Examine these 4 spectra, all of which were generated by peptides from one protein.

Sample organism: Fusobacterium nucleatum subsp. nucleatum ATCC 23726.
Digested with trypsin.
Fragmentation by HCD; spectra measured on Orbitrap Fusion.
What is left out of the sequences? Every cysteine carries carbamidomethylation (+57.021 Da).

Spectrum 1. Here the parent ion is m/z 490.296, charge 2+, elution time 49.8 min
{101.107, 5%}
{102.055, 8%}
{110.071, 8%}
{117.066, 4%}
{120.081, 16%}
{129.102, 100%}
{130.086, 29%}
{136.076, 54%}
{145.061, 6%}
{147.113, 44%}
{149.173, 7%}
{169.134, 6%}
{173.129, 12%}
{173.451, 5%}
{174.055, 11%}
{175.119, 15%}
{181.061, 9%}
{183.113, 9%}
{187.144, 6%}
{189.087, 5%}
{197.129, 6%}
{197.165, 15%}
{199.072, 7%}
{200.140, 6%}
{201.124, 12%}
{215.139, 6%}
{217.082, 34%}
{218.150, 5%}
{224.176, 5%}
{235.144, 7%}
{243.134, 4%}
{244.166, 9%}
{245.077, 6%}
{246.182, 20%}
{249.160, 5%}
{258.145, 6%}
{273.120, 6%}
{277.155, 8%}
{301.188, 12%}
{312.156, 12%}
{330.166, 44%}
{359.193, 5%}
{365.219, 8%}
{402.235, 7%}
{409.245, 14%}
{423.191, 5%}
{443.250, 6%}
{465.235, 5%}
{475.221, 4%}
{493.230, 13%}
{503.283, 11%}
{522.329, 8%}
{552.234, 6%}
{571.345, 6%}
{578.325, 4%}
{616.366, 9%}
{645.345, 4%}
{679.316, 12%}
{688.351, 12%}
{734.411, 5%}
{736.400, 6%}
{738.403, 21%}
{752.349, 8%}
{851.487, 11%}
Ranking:
* KLSELYVK, 0.99
What each peak is:
* 147.113 = y1
* 246.182 = y2
* 409.245 = y3
* 522.329 = y4
* 738.403 = y6
* 851.487 = y7
* 571.345 = b5
* 734.411 = b6
* 129.102 = y1-H2O
* 130.086 = y1-NH3
* 224.176 = b2-H2O
* 359.193 = b6-NH3++
* 101.107 = a1
* 312.156 = internal-LSE-H2O
* 330.166 = internal-LSE
* 443.250 = internal-LSEL
* 493.230 = internal-SELY
* 102.055 = Imm-E
* 136.076 = Imm-Y

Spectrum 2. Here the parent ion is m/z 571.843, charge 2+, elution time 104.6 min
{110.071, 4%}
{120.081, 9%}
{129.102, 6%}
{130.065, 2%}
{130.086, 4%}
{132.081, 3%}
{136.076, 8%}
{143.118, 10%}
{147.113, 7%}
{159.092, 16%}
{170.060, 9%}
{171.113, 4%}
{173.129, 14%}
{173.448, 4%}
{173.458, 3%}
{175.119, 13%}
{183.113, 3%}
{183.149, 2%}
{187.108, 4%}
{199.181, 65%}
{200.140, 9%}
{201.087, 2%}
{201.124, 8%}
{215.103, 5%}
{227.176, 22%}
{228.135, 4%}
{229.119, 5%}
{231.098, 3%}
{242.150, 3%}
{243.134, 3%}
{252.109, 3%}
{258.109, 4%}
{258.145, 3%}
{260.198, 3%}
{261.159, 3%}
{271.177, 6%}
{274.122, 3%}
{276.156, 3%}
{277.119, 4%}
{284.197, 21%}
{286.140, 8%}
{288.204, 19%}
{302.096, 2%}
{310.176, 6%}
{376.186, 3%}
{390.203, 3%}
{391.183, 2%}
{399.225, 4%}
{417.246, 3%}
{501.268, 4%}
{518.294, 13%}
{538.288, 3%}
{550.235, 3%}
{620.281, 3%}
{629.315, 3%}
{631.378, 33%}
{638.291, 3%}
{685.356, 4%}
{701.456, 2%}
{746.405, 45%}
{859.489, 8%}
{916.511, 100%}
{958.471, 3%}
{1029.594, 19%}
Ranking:
* ILGIDITELR, 0.99
What each peak is:
* 175.119 = y1
* 288.204 = y2
* 417.246 = y3
* 518.294 = y4
* 631.378 = y5
* 746.405 = y6
* 859.489 = y7
* 916.511 = y8
* 1029.594 = y9
* 227.176 = b2
* 284.197 = b3
* 271.177 = y2-NH3
* 501.268 = y4-NH3
* 199.181 = a2
* 143.118 = internal-LG-CO
* 171.113 = internal-LG
* 201.124 = internal-ID-CO
* 229.119 = internal-ID
* 231.098 = internal-TE
* 243.134 = internal-EL
* 286.140 = internal-GID
* 399.225 = internal-LGID

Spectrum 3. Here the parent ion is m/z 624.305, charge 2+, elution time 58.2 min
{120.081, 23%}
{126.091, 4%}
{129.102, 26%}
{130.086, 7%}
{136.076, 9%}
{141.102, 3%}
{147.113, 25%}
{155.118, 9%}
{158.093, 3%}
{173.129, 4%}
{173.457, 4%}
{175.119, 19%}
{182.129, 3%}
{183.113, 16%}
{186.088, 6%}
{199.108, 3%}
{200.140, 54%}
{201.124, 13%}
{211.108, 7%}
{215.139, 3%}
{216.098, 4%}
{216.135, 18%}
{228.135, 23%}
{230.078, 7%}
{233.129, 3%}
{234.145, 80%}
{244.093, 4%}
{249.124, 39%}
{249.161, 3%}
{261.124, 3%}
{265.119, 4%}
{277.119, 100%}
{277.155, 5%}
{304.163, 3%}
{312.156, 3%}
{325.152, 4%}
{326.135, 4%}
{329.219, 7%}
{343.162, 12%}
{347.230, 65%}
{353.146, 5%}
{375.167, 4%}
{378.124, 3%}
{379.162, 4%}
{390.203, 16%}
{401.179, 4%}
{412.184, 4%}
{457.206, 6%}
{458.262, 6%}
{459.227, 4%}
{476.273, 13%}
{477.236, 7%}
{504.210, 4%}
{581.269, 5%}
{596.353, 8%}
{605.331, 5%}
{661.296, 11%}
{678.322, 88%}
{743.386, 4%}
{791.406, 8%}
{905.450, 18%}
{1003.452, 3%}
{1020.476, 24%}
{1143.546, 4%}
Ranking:
* NLDNIPYNER, 0.99
What each peak is:
* 175.119 = y1
* 304.163 = y2
* 581.269 = y4
* 678.322 = y5
* 791.406 = y6
* 905.450 = y7
* 1020.476 = y8
* 228.135 = b2
* 343.162 = b3
* 457.206 = b4
* 158.093 = y1-NH3
* 401.179 = y3-NH3
* 661.296 = y5-NH3
* 1003.452 = y8-NH3
* 211.108 = b2-NH3
* 325.152 = b3-H2O
* 326.135 = b3-NH3
* 200.140 = a2
* 375.167 = internal-PYN
* 504.210 = internal-PYNE
* 136.076 = Imm-Y

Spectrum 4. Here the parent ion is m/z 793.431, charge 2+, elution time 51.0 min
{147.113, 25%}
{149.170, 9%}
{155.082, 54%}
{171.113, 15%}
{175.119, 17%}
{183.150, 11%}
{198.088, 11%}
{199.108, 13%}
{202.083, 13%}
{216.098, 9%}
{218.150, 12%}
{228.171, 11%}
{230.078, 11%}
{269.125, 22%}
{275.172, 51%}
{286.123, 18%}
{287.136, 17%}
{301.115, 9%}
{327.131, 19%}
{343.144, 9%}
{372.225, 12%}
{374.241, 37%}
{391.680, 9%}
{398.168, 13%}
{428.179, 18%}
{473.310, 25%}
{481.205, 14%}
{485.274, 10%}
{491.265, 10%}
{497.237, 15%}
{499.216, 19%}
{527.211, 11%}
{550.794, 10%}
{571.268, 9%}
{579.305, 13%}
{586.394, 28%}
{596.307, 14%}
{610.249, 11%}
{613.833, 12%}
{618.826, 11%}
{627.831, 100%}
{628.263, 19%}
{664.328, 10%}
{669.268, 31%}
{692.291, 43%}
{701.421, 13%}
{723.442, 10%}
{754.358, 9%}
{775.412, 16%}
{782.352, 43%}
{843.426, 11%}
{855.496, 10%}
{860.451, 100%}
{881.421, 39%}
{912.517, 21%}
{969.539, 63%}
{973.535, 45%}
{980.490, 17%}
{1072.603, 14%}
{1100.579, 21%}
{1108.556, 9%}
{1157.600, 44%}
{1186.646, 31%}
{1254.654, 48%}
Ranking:
* AGSAINVLPVHSQHR, 0.99
What each peak is:
* 175.119 = y1
* 664.328 = y5
* 860.451 = y7
* 973.535 = y8
* 1072.603 = y9
* 1186.646 = y10
* 216.098 = b3
* 287.136 = b4
* 843.426 = y7-NH3
* 198.088 = b3-H2O
* 269.125 = b4-H2O
* 497.237 = b6-NH3
* 596.307 = b7-NH3

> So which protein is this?
DUF4132 domain-containing protein (HMPREF0397_1478, D5RE43).